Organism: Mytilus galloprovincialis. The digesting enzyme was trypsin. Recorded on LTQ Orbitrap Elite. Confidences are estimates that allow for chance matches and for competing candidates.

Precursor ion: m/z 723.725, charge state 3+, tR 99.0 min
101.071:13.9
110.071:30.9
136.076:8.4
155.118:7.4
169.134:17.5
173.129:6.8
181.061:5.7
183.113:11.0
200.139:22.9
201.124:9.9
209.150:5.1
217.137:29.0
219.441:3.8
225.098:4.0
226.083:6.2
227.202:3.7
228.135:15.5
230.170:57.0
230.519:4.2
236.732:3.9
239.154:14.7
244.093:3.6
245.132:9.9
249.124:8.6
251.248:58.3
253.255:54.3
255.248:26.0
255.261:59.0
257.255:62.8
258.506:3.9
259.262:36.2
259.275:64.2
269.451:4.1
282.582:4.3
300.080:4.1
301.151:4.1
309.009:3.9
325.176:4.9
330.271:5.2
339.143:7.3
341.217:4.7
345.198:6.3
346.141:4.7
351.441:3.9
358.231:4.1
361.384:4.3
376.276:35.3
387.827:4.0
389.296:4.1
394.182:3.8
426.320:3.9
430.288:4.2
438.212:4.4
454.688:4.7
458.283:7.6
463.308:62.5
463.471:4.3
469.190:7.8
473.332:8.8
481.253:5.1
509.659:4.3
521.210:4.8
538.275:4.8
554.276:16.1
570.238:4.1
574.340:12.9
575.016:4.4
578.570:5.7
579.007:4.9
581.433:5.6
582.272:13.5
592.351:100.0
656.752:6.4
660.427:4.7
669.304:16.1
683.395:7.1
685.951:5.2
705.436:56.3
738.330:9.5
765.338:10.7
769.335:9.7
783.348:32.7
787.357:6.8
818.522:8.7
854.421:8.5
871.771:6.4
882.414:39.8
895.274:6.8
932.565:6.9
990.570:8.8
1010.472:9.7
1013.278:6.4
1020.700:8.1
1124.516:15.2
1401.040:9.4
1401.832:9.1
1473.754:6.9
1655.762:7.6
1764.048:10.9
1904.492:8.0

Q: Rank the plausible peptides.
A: IMEAHSNVQNLNLIESK[+229.1629] - confident, 99%

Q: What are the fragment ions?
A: 592.351: y_3, 463.308: y_2, 230.170: whole tag, 705.436: y_4, 882.414: b_8, 376.276: y_1, 783.348: b_7, 110.071: imm(H), 217.137: a_2, 554.276: a_5, 669.304: b_6, 1124.516: b_10, 101.071: imm(Q), 582.272: b_5, 574.340: y_3-H2O, 765.338: b_7-H2O, 245.132: b_2, 1010.472: b_9, 818.522: y_5, 854.421: a_8, 469.190: int. MEAH, 339.143: int. HSN, 932.565: y_6, 341.217: int. LNL, 438.212: int. HSNV, 301.151: int. SNV

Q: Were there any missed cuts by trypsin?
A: None.